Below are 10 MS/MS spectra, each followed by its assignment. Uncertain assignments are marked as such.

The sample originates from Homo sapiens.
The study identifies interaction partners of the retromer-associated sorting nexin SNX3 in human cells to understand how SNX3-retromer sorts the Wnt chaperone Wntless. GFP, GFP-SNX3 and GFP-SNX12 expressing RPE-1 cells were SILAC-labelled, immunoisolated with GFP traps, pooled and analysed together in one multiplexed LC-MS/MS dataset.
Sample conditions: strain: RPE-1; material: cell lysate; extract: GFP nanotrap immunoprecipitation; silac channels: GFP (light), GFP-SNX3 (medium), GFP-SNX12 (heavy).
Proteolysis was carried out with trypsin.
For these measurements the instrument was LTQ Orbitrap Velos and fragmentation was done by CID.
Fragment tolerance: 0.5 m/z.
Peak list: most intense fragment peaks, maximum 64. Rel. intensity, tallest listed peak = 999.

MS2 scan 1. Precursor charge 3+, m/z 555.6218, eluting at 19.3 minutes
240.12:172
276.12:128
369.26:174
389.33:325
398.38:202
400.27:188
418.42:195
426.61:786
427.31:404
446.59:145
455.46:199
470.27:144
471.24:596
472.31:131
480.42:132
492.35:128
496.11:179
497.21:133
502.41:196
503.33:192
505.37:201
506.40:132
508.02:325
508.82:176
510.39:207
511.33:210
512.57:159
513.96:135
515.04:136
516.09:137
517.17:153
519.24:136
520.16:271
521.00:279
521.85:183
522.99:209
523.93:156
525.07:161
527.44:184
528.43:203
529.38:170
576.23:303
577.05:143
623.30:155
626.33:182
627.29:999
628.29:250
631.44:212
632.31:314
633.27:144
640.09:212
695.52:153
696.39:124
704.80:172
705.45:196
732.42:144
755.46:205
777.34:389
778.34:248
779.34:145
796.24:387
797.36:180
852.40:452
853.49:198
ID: QQEQK[Label:13C(6)15N(2)]YPQGVASQR[Label:13C(6)15N(4)]
Posterior probability: 99%
Fragment assignments: 400.27 -> y3; 471.24 -> y4; 627.29 -> y6; 755.46 -> y7; 852.40 -> y8; 426.61 -> y8^2; 508.02 -> y9^2; 576.23 -> y10^2; 704.80 -> y12^2; 240.12 -> b2-NH3; 632.31 -> b5-H2O; 472.31 -> y4 13C; 628.29 -> y6 13C; 853.49 -> y8 13C

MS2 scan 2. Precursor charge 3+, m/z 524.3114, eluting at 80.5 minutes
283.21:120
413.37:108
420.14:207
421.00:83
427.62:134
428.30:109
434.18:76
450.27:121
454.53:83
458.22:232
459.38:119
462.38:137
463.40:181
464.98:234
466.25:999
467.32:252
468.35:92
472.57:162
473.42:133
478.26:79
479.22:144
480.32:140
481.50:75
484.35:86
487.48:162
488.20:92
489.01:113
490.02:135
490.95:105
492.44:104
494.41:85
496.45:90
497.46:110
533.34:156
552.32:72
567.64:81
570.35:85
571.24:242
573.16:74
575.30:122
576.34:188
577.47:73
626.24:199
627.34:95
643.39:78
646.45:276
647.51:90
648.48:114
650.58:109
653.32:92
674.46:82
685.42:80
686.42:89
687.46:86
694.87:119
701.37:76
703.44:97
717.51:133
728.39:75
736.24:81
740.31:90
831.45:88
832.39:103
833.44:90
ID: AK[Label:13C(6)15N(2)]LVILANNC[Carbamidomethyl]PALR[Label:13C(6)15N(4)]
Posterior probability: 99%
Fragment assignments: 466.25 -> y4; 626.24 -> y5; 740.31 -> y6; 427.62 -> y7^2; 463.40 -> y8^2; 576.34 -> y10^2; 533.34 -> b5; 646.45 -> b6; 717.51 -> b7; 831.45 -> b8; 467.32 -> y4 13C; 627.34 -> y5 13C; 647.51 -> b6 13C

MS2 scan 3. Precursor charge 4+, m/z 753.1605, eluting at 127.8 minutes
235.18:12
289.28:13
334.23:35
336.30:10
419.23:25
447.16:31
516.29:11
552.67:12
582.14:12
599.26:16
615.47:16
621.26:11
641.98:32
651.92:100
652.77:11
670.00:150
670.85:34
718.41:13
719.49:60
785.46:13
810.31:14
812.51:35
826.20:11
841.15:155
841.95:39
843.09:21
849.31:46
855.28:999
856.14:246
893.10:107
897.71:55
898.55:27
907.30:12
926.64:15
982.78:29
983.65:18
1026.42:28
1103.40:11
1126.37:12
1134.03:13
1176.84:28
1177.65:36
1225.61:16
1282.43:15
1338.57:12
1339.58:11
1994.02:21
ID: YAVIPLSTNSGLIGWVPHC[Carbamidomethyl]DTLHALIR[Label:13C(6)]
Posterior probability: 99%
Fragment assignments: 670.00 -> y11^2; 719.49 -> y12^2; 841.15 -> y14^2; 897.71 -> y15^2; 982.78 -> y17^2; 1026.42 -> y18^2; 855.28 -> y23^3; 893.10 -> y24^3; 334.23 -> b3; 447.16 -> b4; 419.23 -> a4

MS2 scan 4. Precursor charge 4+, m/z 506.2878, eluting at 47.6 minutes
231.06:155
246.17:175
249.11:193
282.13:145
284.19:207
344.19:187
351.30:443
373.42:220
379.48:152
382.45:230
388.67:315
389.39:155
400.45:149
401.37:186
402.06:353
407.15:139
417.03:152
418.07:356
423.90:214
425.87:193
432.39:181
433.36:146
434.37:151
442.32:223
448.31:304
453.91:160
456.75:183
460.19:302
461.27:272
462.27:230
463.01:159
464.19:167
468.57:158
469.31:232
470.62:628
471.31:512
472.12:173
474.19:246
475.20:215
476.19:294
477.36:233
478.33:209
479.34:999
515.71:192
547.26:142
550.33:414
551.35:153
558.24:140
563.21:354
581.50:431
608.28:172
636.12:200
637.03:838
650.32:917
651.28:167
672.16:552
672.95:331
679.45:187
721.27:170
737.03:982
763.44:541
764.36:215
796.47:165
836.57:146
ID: R[Label:13C(6)]PIPC[Carbamidomethyl]K[Label:2H(4)]LEPGGGAEAQAVR[Label:13C(6)]
Posterior probability: 99%
Fragment assignments: 351.30 -> y3; 479.34 -> y4; 550.33 -> y5; 679.45 -> y6; 373.42 -> b3; 637.03 -> b12^2; 737.03 -> b14^2; 836.57 -> b16^2

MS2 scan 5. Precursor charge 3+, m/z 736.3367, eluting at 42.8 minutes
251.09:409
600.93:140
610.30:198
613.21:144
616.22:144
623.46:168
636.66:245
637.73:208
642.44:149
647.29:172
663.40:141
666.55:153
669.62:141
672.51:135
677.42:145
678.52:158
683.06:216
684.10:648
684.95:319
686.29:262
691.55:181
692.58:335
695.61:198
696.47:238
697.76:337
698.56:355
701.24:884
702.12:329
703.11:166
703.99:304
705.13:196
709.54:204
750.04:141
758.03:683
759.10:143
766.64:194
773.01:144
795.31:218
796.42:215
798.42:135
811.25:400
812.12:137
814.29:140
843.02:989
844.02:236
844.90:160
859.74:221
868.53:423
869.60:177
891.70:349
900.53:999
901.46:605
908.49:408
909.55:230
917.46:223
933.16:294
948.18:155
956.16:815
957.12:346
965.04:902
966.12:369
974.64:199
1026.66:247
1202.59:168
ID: DYEDGILHENETSHEM[Oxidation]K[Label:13C(6)15N(2)]K[Label:13C(6)15N(2)]
Posterior probability: 90%
Fragment assignments: 701.24 -> y11^2; 758.03 -> y12^2; 814.29 -> y13^2; 843.02 -> y14^2; 900.53 -> y15^2; 600.93 -> y15^3; 965.04 -> y16^2; 686.29 -> y5-H2O; 251.09 -> a2

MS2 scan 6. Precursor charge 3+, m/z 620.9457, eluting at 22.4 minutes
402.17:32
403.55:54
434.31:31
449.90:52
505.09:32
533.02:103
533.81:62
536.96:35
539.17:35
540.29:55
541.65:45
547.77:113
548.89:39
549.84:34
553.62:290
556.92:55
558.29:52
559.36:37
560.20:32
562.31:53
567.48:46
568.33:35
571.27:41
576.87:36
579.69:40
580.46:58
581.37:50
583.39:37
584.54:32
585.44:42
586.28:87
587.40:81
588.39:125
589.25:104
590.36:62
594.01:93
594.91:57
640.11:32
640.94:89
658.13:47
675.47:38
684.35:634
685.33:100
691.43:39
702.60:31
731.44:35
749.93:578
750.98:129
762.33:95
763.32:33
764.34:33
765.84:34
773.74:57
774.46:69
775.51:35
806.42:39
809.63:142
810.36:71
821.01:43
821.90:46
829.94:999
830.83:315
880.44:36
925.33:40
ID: TTC[Carbamidomethyl]MSSQGSDDEQIK[Label:13C(6)15N(2)]R[Label:13C(6)15N(4)]
Posterior probability: 99%
Fragment assignments: 434.31 -> y3; 562.31 -> y4; 691.43 -> y5; 806.42 -> y6; 640.94 -> y11^2; 684.35 -> y12^2; 749.93 -> y13^2; 829.94 -> y14^2; 553.62 -> y14^3; 588.39 -> y10-H2O^2

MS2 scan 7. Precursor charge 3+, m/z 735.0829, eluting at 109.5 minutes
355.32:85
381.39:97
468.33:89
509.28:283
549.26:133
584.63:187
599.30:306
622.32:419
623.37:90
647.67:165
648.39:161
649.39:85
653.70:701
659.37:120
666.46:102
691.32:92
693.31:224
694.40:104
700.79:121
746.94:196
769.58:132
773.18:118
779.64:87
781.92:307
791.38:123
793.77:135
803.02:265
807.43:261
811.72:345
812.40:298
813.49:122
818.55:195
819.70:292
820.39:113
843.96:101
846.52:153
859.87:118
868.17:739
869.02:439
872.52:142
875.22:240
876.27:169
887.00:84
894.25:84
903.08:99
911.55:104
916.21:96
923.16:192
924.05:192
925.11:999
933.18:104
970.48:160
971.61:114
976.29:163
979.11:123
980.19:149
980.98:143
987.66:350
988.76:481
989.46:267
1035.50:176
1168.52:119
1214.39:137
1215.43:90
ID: LLQIIER[Label:13C(6)]YPEETLSLM[Oxidation]TK[Label:2H(4)]
Posterior probability: 99%
Fragment assignments: 599.30 -> y5; 1168.52 -> y10; 666.46 -> y11^2; 811.72 -> y13^2; 868.17 -> y14^2; 925.11 -> y15^2; 988.76 -> y16^2; 355.32 -> b3; 468.33 -> b4; 872.52 -> b7; 1035.50 -> b8; 846.52 -> b14^2; 903.08 -> b15^2; 622.32 -> b10-H2O^2; 803.02 -> b13^2 or y13-H2O^2

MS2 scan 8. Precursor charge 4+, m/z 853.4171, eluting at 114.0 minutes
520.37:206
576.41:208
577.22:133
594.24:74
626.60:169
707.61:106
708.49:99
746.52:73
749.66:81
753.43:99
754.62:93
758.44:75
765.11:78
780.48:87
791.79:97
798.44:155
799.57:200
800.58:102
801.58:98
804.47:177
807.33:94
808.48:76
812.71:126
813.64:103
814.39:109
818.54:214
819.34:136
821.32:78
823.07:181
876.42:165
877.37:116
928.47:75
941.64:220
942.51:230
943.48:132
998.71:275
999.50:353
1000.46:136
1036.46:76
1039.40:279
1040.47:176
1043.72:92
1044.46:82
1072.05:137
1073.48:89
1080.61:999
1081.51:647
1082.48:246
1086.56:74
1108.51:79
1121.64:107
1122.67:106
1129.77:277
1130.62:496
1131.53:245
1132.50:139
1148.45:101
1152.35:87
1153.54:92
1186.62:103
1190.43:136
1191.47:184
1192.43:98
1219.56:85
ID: HLLETPGQYLVYNGDLVEYDADHM[Oxidation]AQLQR[Label:13C(6)]
Posterior probability: 90%
Fragment assignments: 799.57 -> y13^2; 1080.61 -> y18^2; 1186.62 -> y20^2; 594.24 -> b5; 876.42 -> b8; 1039.40 -> b9; 520.37 -> b9^2; 626.60 -> b11^2; 765.11 -> b13^2; 1073.48 -> y9-H2O; 877.37 -> b8 13C; 1040.47 -> b9 13C

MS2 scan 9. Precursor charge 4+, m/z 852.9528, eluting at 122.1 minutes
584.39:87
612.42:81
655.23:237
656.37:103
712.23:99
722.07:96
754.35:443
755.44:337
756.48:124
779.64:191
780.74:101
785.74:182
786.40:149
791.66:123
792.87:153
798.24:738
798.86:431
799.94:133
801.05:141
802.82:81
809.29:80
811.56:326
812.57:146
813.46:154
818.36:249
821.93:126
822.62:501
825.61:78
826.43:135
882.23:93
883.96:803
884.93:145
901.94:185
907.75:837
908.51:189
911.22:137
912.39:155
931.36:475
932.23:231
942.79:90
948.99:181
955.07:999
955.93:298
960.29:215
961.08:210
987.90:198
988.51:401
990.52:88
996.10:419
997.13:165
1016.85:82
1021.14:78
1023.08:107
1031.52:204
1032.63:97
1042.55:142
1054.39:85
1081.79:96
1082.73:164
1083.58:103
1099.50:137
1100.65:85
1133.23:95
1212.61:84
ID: AAEAVAAAVGTGATTAAVM[Carbamidomethyl]AAAGIAAIGPAKELEAER
Posterior probability: 35%
Alternative assignments: none of these (confidence 65%)
Fragment assignments: 1042.55 -> y9; 1099.50 -> y10; 1212.61 -> y11; 584.39 -> b7; 655.23 -> b8; 754.35 -> b9; 811.56 -> b10; 912.39 -> b11; 907.75 -> b21^2; 942.79 -> y30^3 or b22^2; 656.37 -> b8 13C; 812.57 -> b10 13C; 1100.65 -> y10 13C

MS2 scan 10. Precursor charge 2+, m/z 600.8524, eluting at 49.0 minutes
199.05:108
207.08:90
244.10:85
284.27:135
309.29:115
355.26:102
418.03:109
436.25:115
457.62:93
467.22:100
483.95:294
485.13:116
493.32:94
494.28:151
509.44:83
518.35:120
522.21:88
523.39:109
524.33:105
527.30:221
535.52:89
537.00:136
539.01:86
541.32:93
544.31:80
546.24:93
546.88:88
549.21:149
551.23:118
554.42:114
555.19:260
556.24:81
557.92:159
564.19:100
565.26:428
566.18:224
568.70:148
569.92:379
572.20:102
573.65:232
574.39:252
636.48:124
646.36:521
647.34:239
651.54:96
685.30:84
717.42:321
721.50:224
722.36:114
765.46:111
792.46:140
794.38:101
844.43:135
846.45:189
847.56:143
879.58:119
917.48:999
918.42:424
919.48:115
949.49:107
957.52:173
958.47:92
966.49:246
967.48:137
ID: FK[Label:13C(6)15N(2)]AEAPLPSPK[Label:13C(6)15N(2)]
Posterior probability: 99%
Fragment assignments: 436.25 -> y4; 549.21 -> y5; 646.36 -> y6; 717.42 -> y7; 846.45 -> y8; 917.48 -> y9; 284.27 -> b2; 355.26 -> b3; 555.19 -> b5; 765.46 -> b7; 949.49 -> b9; 467.22 -> b4-NH3; 844.43 -> b8-H2O; 527.30 -> y10^2 or a5; 556.24 -> b5 13C; 647.34 -> y6 13C; 918.42 -> y9 13C